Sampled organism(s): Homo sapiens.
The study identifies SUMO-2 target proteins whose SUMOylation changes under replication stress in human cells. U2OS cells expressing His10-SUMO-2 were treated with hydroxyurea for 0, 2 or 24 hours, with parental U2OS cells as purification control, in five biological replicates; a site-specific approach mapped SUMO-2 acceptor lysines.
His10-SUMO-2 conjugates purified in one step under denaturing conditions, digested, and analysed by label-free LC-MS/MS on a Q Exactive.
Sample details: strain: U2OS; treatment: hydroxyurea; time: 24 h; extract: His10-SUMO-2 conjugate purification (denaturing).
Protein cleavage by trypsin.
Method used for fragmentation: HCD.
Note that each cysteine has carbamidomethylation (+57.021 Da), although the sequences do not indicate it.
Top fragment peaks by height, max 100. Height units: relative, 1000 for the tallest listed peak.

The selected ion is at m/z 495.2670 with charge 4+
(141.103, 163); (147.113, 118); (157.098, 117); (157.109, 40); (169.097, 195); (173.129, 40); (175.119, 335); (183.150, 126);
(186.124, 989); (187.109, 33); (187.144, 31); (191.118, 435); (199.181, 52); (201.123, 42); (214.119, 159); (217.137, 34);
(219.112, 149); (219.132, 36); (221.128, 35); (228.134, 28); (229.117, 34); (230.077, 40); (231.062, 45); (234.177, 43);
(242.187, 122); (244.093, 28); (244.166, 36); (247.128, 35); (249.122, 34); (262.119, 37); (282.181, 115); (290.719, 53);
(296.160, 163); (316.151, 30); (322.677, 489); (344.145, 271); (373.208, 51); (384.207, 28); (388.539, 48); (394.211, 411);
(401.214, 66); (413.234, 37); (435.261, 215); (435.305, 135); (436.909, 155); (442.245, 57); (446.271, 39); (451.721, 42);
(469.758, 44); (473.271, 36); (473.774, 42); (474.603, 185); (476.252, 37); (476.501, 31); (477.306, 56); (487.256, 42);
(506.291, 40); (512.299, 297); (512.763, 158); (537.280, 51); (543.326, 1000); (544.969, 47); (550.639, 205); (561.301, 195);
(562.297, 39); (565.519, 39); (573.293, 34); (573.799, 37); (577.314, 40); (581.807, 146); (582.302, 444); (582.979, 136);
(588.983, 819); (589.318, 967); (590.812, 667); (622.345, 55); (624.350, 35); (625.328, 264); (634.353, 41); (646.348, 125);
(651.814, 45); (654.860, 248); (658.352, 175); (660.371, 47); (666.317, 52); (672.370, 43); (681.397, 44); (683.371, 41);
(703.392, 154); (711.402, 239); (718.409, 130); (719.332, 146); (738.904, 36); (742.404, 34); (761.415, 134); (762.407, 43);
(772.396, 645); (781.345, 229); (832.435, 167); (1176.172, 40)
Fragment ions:
175.119,y1 +R
401.214,y3 +PE
322.677,y5++ +SR
590.812,y10++
394.211,y10+++
654.860,y11++ +K
436.909,y11+++
711.402,y12++ +L
474.603,y12+++
512.299,y13+++ +I
550.639,y14+++ +D
413.234,y14++++
588.983,y15+++ +D
214.119,b2 +NV
157.109,y1-H2O
581.807,y10-H2O++
582.302,y10-NH3++
646.348,y11-NH3++
186.124,a2
344.145,internal DDI
537.280,internal PPGRE
589.318,y15+++ iso1
Peptide matches:
1. NVDDILKPPGRESRPER	almost certain, 99%
Modifications: none
Formula: C83H140N28O28
Matched intensity: 49%
Bond coverage: 9 of 16
Precursor neutral mass: 1977.039 Da
Residues whose order the peaks leave open: N1-V2, P8-E12, S13-R14, P15-E16